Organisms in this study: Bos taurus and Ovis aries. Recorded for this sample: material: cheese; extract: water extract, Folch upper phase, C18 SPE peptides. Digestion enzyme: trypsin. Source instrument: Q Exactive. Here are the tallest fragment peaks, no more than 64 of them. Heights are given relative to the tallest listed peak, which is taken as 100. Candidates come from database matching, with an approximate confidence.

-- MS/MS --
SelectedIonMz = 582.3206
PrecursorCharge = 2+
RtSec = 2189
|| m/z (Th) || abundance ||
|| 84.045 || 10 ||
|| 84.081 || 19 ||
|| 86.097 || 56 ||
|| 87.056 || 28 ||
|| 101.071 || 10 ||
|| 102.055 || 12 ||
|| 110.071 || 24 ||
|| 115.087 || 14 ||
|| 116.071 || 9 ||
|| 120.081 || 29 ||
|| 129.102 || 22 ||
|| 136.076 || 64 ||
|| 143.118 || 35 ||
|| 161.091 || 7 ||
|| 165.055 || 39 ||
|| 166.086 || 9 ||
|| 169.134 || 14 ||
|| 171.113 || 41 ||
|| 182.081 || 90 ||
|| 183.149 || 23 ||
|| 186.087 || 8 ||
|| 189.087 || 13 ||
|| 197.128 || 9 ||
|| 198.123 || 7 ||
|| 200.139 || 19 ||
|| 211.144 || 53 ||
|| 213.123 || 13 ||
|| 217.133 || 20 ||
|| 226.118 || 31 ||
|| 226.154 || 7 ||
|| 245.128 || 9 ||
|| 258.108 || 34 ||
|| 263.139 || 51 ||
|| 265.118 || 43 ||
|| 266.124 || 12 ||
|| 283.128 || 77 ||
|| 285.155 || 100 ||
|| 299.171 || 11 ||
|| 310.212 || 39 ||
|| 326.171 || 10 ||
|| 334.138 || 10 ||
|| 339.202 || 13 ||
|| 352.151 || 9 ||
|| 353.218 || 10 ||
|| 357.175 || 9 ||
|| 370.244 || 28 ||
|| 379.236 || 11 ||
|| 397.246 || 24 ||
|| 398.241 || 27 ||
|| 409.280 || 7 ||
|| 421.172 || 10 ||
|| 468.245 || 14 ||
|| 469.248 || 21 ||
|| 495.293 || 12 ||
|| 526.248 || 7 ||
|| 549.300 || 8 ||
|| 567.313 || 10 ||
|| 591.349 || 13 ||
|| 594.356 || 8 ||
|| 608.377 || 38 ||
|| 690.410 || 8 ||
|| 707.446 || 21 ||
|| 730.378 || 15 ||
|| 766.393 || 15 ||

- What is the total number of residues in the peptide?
  It contains 11 residues.

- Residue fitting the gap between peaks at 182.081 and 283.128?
  That is a gap of 101.047, so it matches threonine (T) (residue mass 101.048).

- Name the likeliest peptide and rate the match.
  VANLPLVSSTY, 99%

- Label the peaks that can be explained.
  86.10 L/I immonium | 87.06 N immonium | 136.08 Y immonium | 143.12 a2 | 161.09 int. ST-CO | 171.11 b2 | 182.08 y1 | 183.15 int. LP-CO | 186.09 int. AN | 189.09 int. ST | 211.14 int. LP | 265.12 y2-H2O | 283.13 y2 | 285.16 b3 | 299.17 int. ANL | 310.21 int. PLV | 352.15 y3-H2O | 370.24 a4 | 397.25 int. PLVS | 398.24 b4 | 495.29 b5 | 591.35 b6-NH3 | 608.38 b6 | 707.45 b7 | 766.39 y7

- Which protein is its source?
  Perilipin-2 (PLIN2, Q9TUM6, Bos taurus), residues 16 to 26; the same sequence is also encoded elsewhere (other genes: 7).

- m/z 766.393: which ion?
  m/z 766.393 = y7; the last 7 residues (PLVSSTY), charge 1+.

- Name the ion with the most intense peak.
  At m/z 285.155: b3, corresponding to the first 3 residues (VAN), charge 1+.